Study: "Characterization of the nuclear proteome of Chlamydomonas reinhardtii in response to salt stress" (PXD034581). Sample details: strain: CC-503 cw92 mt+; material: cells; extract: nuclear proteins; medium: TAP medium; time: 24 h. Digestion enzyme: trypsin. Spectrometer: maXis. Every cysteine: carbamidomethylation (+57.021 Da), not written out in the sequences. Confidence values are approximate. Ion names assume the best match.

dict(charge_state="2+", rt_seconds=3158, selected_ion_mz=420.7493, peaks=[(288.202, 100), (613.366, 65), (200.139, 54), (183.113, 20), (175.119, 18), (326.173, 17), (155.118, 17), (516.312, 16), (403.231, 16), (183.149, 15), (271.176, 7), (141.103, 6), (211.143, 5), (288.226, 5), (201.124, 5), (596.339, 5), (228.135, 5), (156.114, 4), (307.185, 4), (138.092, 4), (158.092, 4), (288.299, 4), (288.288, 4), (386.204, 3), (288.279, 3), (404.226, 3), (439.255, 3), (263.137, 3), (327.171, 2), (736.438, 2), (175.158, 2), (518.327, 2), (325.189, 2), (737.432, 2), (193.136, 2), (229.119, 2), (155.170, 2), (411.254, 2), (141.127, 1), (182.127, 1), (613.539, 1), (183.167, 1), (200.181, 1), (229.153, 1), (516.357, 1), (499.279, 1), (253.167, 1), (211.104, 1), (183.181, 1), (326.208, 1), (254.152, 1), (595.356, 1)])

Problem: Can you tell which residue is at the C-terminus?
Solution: That is arginine (R).

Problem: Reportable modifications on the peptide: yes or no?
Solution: None.

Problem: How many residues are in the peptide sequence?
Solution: It has 7 residues.

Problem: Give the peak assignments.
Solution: 288.202 y2, 613.366 y5, 200.139 a2, 175.119 y1, 326.173 internal PLD, 516.312 y4, 403.231 y3, 183.149 internal LP-CO, 271.176 y2-NH3, 211.143 internal LP, 201.124 internal LD-CO, 596.339 y5-NH3, 228.135 b2, 307.185 y5^2, 158.092 y1-NH3, 386.204 y3-NH3, 439.255 internal LPLD, 325.189 b3, 229.119 internal LD, 499.279 y4-NH3, 211.104 b2-NH3, 595.356 y5-H2O

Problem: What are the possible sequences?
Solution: {"NLPLDIR": "95%"}

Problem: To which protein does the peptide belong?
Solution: Uncharacterized protein (CHLRE_13g586916v5, A8HUN2), residues 57 to 63.

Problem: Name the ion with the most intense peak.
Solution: The annotation at m/z 288.202 is y2, which stands for the last 2 residues (IR), charge 1+.